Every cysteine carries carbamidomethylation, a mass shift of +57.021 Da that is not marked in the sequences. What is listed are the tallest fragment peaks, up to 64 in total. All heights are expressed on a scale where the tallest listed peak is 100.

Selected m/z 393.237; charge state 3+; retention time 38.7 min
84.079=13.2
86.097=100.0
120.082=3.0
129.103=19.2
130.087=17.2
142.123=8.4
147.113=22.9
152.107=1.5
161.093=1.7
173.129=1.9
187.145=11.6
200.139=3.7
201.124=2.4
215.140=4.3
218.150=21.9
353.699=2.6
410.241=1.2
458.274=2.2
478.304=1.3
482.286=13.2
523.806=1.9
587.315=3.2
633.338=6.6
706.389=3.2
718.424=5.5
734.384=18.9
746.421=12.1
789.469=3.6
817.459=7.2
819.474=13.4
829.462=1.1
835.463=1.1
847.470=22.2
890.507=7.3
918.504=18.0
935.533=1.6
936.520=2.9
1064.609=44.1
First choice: ITSLREFIAK, probability 0.99
Mods: none | Matched intensity: 74% | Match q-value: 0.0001 | Measured neutral mass: 1176.689 Da
Peak assignments: 86.097 (imm(L/I)); 120.082 (imm(F)); 129.103 (y1-18); 130.087 (y1-17); 147.113 (y1); 187.145 (a2); 200.139 (y2-18); 201.124 (y2-17); 215.140 (b2); 218.150 (y2); 458.274 (internal TSLR); 478.304 (y4); 482.286 (y8(2+)); 523.806 (y9-18(2+)); 746.421 (y6-17); 819.474 (a7); 829.462 (b7-18); 847.470 (b7); 1064.609 (y9)

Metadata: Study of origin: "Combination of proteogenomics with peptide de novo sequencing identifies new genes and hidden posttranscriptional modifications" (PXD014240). Species: Sordaria macrospora. Sample conditions: strain: R19027 (wild type); genotype: wild type; genome: PRJNA391581; material: mycelium; time: 7 days; medium: BMM liquid medium; method: trypsin digestion, pH 8. Proteolysis was carried out with trypsin.